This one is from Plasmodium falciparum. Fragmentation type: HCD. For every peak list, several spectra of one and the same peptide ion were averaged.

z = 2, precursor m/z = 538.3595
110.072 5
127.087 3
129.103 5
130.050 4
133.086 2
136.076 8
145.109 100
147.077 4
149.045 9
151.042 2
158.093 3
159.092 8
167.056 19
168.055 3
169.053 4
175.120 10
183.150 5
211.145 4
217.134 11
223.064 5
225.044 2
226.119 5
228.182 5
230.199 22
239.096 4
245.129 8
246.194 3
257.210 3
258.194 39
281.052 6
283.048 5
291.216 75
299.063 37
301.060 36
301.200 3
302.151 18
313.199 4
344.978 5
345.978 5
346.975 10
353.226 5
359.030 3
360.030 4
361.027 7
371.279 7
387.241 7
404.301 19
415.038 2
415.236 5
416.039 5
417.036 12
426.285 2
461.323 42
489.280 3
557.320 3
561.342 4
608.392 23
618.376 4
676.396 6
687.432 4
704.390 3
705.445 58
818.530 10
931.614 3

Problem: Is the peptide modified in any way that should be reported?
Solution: Yes, the peptide carries an iTRAQ 4-plex tag on the N-terminus and an iTRAQ 4-plex tag on K7.

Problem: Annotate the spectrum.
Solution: {"291.216": "y1 +K[+144.1021]", "404.301": "y2 +L", "461.323": "y3 +G", "608.392": "y4 +F", "705.445": "y5 +P", "353.226": "y5^2", "818.530": "y6 +L", "258.194": "b1 +[+144.1021]-I", "371.279": "b2 +L", "230.199": "a1", "183.150": "int LP-CO", "211.145": "int LP", "217.134": "int PF-CO", "245.129": "int PF", "302.151": "int PFG", "415.236": "int LPFG", "145.109": "intact tag"}

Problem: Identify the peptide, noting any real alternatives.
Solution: [+144.1021]-ILPFGLK[+144.1021]
Posterior probability: 0.99
Alternative assignments: none

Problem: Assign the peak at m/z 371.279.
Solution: Identity of m/z 371.279: b2 - the first 2 residues (IL), charge 1+.

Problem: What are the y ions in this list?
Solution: y1, y2, y3, y4, y5 and y6.

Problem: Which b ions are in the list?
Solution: b1 and b2.